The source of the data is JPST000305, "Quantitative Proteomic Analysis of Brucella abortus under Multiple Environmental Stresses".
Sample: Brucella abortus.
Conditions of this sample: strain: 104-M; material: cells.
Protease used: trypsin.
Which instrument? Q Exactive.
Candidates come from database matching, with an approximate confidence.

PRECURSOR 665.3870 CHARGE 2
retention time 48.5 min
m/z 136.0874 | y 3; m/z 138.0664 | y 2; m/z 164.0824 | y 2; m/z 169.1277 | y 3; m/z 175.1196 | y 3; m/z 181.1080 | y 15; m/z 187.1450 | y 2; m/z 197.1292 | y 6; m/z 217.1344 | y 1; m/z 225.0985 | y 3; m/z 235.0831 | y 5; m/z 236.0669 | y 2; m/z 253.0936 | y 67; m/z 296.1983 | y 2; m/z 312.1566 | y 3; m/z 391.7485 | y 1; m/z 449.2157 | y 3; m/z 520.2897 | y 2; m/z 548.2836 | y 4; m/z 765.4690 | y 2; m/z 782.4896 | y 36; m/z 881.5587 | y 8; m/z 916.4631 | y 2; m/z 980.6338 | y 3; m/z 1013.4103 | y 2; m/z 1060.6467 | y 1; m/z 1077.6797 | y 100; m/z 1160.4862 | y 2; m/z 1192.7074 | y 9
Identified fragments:
- 175.12: y1 +R
- 782.49: y7
- 391.75: y7²⁺
- 881.56: y8 +V
- 980.63: y9 +V
- 1077.68: y10 +P
- 1192.71: y11 +D
- 253.09: b2 +HD
- 449.22: b4 +PV
- 548.28: b5 +V
- 765.47: y7-NH3
- 1060.65: y10-NH3
- 235.08: b2-H2O
- 225.10: a2
- 520.29: a5
- 197.13: PV internal
- 296.20: PVV internal
- 312.16: DPV internal
Proposed peptides:
- HDPVVPLIANVR | 99%
Mods: none; Molecular formula: C60H100N18O16; Calculated mass: 1328.7565 Da; Matched intensity: 88%; Cleavages seen: 6 of 11; Protein's organism: Brucella abortus